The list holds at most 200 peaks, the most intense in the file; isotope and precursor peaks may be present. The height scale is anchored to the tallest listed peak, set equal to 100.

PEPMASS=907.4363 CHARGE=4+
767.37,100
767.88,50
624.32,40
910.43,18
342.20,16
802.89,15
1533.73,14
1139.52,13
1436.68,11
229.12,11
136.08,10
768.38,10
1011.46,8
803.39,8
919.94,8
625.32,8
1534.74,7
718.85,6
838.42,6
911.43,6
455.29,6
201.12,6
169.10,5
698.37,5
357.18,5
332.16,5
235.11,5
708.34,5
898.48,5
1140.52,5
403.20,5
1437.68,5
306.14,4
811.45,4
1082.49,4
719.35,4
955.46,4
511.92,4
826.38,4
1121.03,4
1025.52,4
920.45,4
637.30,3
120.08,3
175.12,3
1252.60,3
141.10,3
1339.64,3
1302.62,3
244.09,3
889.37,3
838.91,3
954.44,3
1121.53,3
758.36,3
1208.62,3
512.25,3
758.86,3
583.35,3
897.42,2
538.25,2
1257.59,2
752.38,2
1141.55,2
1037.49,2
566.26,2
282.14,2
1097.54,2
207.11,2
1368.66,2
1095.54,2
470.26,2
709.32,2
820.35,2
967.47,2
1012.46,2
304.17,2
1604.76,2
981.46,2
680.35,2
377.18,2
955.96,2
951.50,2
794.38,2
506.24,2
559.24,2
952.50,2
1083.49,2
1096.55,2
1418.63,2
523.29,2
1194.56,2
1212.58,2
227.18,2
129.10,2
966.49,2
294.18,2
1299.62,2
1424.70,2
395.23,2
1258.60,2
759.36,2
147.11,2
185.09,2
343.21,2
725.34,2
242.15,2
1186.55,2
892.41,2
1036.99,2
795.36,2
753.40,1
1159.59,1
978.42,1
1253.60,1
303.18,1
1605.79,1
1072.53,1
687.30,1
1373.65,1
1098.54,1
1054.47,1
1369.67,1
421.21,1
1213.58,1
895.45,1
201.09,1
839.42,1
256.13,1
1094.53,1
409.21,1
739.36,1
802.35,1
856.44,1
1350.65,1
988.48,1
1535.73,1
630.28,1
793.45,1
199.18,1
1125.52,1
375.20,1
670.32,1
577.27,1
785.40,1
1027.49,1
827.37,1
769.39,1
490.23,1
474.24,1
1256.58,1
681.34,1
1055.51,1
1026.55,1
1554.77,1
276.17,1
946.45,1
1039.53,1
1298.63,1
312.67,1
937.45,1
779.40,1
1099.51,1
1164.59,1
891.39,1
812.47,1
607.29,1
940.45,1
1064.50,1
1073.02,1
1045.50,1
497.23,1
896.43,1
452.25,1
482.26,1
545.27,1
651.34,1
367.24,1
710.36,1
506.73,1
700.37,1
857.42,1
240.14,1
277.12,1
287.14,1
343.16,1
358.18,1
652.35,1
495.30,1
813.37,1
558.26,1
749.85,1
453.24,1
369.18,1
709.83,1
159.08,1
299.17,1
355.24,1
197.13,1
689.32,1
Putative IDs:
  DLLLQDLSAGDASSPAYAYAAPPSLGAGGASDPSHQR, very high
Molecular formula: C156H240N44O56
Intensity explained: 78%
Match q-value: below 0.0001
Protein match: Coatomer subunit gamma (TGME49_273370, A0A125YNC3)
Protein positions: 255-291
Species: Toxoplasma gondii
Neutral mass: 3625.716 Da
Stretches of unproven order: D1-L2, A9-G10, D11-S13, P15-A16, S31-D32, P33-H35
Peak annotations: 175.12 y1, 303.18 y2, 624.32 y5, 312.67 y5^2, 826.38 y7, 897.42 y8, 954.44 y9, 1011.46 y10, 506.24 y10^2, 1082.49 y11, 1139.52 y12, 1252.60 y13, 1339.64 y14, 670.32 y14^2, 1436.68 y15, 718.85 y15^2, 1533.73 y16, 767.37 y16^2, 511.92 y16^3, 1604.76 y17, 802.89 y17^2, 838.42 y18^2, 919.94 y19^2, 955.46 y20^2, 637.30 y20^3, 1036.99 y21^2, 1121.03 y23^2, 910.43 y29^3, 229.12 b2, 342.20 b3, 455.29 b4, 583.35 b5, 698.37 b6, 811.45 b7, 898.48 b8, 1026.55 b10, 1299.62 b13, 1554.77 b16, 607.29 y5-17, 497.23 y10-18^2, 1064.50 y11-18, 758.36 y16-18^2, 794.38 y17-17^2, 946.45 y20-18^2, 793.45 b7-18, 951.50 b9-18, 1368.66 b14-18, 201.12 a2, 141.10 internal PA-28, 159.08 internal SA, 169.10 internal PA, 185.09 internal SP, 199.18 internal LL-28, 207.11 internal AY-28, 227.18 internal LL, 235.11 internal AY, 240.14 internal AAP, 242.15 internal LQ, 244.09 internal QD, 256.13 internal SPA, 282.14 internal PPS, 299.17 internal LGAG, 306.14 internal AYA, 332.16 internal PAY, 343.16 internal ASSP, 357.18 internal LQD, 377.18 internal AYAA, 395.23 internal PPSL, 403.20 internal PAYA, 470.26 internal LLQD, 523.29 internal PPSLGA, 566.26 internal PAYAY, 136.08 Imm-Y, 343.21 b3 iso1, 358.18 internal LQD iso1, 512.25 y16^3 iso1, 625.32 y5 iso1, 719.35 y15^2 iso1, 758.86 y16-18^2 iso1, 759.36 y16-18^2 iso2, 767.88 y16^2 iso1, 768.38 y16^2 iso2, 803.39 y17^2 iso1, 838.91 y18^2 iso1, 920.45 y19^2 iso1, 955.96 y20^2 iso1, 1012.46 y10 iso1, 1037.49 y21^2 iso1, 1083.49 y11 iso1, 1121.53 y23^2 iso1, 1140.52 y12 iso1, 1253.60 y13 iso1, 1369.67 b14-18 iso1, 1437.68 y15 iso1, 1534.74 y16 iso1, 1535.73 y16 iso2
Likely co-fragmented peptide: AELNEFGVNTGGLC[Carbamidomethyl]C[Carbamidomethyl]GSSLTLEDFK (3+), giving 147.11 y1, 201.09 b2, 294.18 y2, 538.25 y4, 752.38 y6, 952.50 y8, 1039.53 y9, 1096.55 y10, 1256.58 y11

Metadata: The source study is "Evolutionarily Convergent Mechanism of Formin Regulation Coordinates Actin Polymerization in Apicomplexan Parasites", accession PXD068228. Sampled organism(s): Toxoplasma gondii ME49. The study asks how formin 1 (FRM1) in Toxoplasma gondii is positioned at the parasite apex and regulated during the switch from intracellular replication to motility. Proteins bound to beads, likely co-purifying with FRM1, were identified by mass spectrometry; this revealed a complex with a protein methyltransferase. Sample details: strain: ME49; extract: in-gel tryptic digest. The sample was digested using trypsin. MS used: Orbitrap Eclipse.